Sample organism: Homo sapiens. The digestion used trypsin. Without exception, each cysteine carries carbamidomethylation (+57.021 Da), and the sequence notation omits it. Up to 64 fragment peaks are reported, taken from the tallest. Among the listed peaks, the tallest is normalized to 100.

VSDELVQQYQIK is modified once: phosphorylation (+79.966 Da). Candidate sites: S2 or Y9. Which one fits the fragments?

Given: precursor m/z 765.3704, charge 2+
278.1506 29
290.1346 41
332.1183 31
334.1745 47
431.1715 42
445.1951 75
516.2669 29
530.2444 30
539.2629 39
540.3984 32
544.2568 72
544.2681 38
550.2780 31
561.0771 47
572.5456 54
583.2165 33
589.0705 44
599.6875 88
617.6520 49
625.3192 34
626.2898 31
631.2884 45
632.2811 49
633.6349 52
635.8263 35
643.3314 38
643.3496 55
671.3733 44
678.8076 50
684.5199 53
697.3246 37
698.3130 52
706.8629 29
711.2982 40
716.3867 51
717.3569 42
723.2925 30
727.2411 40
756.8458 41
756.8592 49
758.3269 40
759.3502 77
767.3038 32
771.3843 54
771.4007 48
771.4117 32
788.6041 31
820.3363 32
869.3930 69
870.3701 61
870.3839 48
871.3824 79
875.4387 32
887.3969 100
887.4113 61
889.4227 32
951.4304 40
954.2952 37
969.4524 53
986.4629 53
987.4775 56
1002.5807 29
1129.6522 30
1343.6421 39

The site is Y9, that is, VSDELVQQY(ph)QIK. It is Y9, and not S2, that fits b5 at 544.2568, y5 at 759.3502 and y6 at 887.3969.

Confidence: very high, 99%
What each peak is: 431.1715 (b4); 516.2669 (a5); 544.2568 (b5); 550.2780 (y8++); 625.3192 (b6-H2O); 631.2884 (y4); 643.3314 (b6); 716.3867 (precursor-H3PO4++); 756.8592 (precursor-NH3++); 759.3502 (y5); 771.3843 (b7); 870.3701 (y6-NH3); 887.3969 (y6); 969.4524 (y7-NH3); 986.4629 (y7); 1343.6421 (y10)